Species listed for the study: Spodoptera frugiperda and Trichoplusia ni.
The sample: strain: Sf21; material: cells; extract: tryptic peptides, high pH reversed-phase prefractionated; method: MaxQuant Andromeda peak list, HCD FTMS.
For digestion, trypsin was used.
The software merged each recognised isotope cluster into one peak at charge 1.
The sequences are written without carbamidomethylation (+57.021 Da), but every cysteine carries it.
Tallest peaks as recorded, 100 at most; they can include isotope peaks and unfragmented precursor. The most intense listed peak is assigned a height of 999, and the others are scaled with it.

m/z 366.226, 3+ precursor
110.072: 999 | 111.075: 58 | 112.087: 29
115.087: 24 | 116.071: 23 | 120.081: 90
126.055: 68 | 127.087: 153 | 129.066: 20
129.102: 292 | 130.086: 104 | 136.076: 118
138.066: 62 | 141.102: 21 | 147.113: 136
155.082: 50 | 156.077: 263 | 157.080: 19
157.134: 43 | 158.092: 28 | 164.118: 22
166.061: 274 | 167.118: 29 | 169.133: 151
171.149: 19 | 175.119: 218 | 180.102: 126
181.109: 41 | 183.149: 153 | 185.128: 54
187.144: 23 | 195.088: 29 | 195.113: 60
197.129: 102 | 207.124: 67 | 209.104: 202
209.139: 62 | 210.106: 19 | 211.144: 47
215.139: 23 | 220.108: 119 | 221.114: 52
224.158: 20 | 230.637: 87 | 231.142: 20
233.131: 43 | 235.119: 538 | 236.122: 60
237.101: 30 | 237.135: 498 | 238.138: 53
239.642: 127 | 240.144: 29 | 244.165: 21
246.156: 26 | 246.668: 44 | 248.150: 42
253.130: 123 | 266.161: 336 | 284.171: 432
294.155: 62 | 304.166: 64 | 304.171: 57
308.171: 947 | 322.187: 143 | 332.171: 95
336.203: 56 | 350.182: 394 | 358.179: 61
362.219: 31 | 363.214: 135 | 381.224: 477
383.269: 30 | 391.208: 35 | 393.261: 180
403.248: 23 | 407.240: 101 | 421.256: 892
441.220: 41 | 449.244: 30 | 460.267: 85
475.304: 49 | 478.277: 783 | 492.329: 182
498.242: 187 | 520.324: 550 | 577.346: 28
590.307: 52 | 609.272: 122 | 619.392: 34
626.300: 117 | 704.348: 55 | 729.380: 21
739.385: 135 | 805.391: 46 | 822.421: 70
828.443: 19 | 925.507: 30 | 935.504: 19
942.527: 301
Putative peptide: VHALVVPPHK
Probability: 99%
Could also be: n/a
Calculated monoisotopic mass: 1095.6553 Da | Intensity explained: 66% | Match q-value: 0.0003 | Order not shown by the fragments: V1-H2
Peak labels: 110.072 is imm(H), 111.075 is imm(H) 13C, 129.102 is y_1-H2O+, 130.086 is y_1-NH3+, 147.113 is y_1+, 157.134 is int AL-CO, 167.118 is int PP-CO, 169.133 is int VP-CO, 181.109 is int HA-CO, 185.128 is int AL, 195.113 is int PP, 197.129 is int VP, 207.124 is int PH-CO, 209.104 is int HA, 209.139 is a_2+, 210.106 is int HA 13C, 235.119 is int PH, 236.122 is int PH 13C, 237.135 is b_2+, 238.138 is b_2+ 13C, 239.642 is y_4++, 240.144 is y_4++ 13C, 266.161 is y_2-H2O+, 284.171 is y_2+, 308.171 is b_3+, 322.187 is int HAL, 332.171 is int PPH, 363.214 is y_3-H2O+, 381.224 is y_3+, 393.261 is a_4+, 403.248 is b_4-H2O+, 421.256 is b_4+, 460.267 is y_4-H2O+, 478.277 is y_4+, 492.329 is a_5+, 520.324 is b_5+, 577.346 is y_5+, 619.392 is b_6+